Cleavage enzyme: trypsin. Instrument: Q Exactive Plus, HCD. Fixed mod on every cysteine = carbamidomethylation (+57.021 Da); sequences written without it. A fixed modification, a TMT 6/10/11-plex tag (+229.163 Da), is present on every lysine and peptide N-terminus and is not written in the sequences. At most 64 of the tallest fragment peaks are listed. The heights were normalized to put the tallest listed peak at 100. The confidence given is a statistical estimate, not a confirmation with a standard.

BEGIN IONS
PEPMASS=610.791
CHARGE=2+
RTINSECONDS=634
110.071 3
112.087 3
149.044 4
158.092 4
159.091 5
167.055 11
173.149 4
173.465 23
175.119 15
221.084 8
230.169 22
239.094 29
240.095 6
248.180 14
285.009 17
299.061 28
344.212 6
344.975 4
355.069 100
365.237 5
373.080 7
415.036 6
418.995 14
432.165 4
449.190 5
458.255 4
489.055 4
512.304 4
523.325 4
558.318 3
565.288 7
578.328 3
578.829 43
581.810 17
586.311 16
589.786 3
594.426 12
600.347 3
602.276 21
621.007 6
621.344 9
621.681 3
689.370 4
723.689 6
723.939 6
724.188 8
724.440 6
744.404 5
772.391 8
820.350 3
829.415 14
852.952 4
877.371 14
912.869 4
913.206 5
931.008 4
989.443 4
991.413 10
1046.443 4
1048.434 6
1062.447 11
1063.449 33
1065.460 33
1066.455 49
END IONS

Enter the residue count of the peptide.
Its length is 9 residues.

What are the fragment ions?
175.12  y(1) +R
449.19  y(4) +GCG
820.35  y(7) +GQW
877.37  y(8) +G
344.21  b(1) +N
458.26  b(3) +GG
586.31  b(4) +Q
772.39  b(5) +W
829.42  b(6) +G
989.44  b(7) +C
158.09  y(1)-NH3
432.17  y(4)-NH3
558.32  a(4)
602.28  prec-NH3++
112.09  imm. R-NH3
159.09  imm. W
230.17  whole tag

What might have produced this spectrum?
{"NGGQWGCGR": "99%"}

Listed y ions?
y1, y4, y7 and y8.

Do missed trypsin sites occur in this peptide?
No.

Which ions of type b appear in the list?
b1, b3, b4, b5, b6 and b7.

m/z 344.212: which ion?
The annotation at m/z 344.212 is b(1), which stands for the first residue (N), charge 1+.